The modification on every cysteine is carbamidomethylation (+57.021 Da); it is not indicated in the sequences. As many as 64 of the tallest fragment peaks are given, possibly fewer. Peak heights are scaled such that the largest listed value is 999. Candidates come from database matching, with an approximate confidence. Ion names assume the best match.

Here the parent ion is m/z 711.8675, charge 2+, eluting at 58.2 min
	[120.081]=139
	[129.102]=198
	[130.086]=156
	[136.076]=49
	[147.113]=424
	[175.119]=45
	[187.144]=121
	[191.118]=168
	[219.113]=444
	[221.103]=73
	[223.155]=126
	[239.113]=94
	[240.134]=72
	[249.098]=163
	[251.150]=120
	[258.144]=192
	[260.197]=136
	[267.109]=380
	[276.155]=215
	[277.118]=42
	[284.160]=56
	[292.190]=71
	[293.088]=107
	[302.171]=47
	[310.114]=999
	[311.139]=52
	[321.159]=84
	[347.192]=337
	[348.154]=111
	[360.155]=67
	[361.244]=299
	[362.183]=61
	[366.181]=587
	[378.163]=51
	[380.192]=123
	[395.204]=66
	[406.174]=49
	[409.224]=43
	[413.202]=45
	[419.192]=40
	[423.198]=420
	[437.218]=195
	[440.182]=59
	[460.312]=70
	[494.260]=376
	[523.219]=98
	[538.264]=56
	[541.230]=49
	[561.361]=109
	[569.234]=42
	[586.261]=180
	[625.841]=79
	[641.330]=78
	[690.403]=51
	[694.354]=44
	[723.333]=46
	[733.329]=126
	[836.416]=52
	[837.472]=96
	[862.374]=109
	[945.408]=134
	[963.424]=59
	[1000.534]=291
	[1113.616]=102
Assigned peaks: 147.113 -> y(1)+ +K | 260.197 -> y(2)+ +I | 361.244 -> y(3)+ +T | 460.312 -> y(4)+ +V | 561.361 -> y(5)+ +T | 690.403 -> y(6)+ +E | 837.472 -> y(7)+ +F | 1000.534 -> y(8)+ +Y | 1113.616 -> y(9)+ +L | 625.841 -> y(10)++ +H | 310.114 -> b(2)+ +[Carbamyl]-EH | 423.198 -> b(3)+ +L | 586.261 -> b(4)+ +Y | 733.329 -> b(5)+ +F | 862.374 -> b(6)+ +E | 963.424 -> b(7)+ +T | 129.102 -> y(1)-H2O+ | 130.086 -> y(1)-NH3+ | 945.408 -> b(7)-H2O+ | 395.204 -> a(3)+ | 223.155 -> internal HL-CO | 251.150 -> internal HL | 277.118 -> internal FE | 284.160 -> internal TVT-H2O | 302.171 -> internal TVT | 311.139 -> internal YF | 360.155 -> internal FET-H2O | 378.163 -> internal FET | 440.182 -> internal YFE | 541.230 -> internal YFET | 120.081 -> imm(F) | 136.076 -> imm(Y)
Peptide: [Carbamyl]-EHLYFETVTIK - 99%
Chemical formula: C66H99N15O20
Precursor error: +1.0 ppm
Bond coverage: 10 of 10

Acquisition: Species of origin: Homo sapiens. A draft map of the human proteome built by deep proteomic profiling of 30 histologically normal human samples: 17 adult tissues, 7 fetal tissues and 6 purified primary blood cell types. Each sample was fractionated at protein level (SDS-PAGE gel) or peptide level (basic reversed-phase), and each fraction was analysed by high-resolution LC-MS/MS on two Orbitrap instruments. Enzyme used for proteolysis: trypsin. Fragmentation was done with HCD.